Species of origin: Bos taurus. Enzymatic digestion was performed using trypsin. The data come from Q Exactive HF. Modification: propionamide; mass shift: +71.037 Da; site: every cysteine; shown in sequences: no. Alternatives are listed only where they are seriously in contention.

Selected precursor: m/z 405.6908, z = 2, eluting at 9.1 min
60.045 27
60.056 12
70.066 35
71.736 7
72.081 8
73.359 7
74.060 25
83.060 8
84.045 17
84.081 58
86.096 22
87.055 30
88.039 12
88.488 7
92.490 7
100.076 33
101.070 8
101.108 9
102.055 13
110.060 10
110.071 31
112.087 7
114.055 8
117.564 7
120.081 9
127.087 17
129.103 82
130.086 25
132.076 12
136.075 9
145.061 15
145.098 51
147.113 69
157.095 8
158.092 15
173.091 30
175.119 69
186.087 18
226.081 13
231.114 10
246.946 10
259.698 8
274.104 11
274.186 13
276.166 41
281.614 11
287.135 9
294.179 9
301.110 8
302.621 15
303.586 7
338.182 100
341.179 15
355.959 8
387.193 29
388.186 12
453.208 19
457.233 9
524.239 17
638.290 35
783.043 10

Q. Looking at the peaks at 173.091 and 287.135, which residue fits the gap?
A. gap=114.044; residue=asparagine (N); residue mass=114.043

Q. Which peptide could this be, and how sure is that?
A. ATNADYR
P(correct): 0.99
Alternatives: none

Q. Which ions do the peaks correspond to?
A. y1 +R at 175.119, y2 +Y at 338.182, y3 +D at 453.208, y4 +A at 524.239, y5 +N at 638.290, b2 +AT at 173.091, b3 +N at 287.135, y1-NH3 at 158.092, a2 at 145.098, imm(T) at 74.060, imm(N) at 87.055, imm(D) at 88.039, imm(R-NH3) at 112.087, imm(Y) at 136.075

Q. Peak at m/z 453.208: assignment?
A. Ion y3 is the peak at m/z 453.208: the last 3 residues (DYR), charge 1+.